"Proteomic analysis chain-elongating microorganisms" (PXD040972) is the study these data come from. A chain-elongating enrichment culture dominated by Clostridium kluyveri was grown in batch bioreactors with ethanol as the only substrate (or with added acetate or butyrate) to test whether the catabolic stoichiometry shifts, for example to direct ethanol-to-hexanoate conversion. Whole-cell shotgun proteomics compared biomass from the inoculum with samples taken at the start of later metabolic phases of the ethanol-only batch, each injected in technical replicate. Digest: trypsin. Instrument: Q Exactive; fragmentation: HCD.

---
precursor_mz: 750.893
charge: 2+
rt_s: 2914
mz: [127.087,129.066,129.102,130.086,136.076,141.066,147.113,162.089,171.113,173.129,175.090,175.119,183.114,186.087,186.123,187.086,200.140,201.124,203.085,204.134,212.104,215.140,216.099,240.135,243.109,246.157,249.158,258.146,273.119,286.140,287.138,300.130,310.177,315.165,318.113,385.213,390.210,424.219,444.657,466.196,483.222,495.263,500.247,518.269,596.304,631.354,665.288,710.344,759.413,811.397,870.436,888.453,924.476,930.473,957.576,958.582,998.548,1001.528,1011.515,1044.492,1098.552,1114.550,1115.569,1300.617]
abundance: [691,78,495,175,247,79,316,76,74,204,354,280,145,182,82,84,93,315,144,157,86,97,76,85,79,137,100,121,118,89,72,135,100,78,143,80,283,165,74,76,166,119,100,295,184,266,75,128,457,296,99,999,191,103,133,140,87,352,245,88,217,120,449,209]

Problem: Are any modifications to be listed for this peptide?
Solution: Nope.

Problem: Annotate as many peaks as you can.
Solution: 175.12 y1; 246.16 y2; 390.21 y4; 518.27 y5; 631.35 y6; 759.41 y7; 888.45 y8; 201.12 b2; 258.15 b3; 500.25 b5; 870.44 b8; 1098.55 y10-NH3; 183.11 b2-H2O; 240.14 b3-H2O; 483.22 b5-NH3; 596.30 b6-NH3; 173.13 a2; 129.07 int(GA); 186.09 int(GQ); 216.10 int(QS); 243.11 int(QN); 273.12 int(SGQ); 300.13 int(GQN)

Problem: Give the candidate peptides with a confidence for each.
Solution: LSGQNIEQLQSGAR
Confidence: 99%

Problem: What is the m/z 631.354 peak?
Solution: The ion at m/z 631.354 is y6, corresponding to the last 6 residues (LQSGAR), charge 1+.

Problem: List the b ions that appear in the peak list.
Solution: b2, b3, b5 and b8.

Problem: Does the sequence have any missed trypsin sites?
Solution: Missed sites: 0.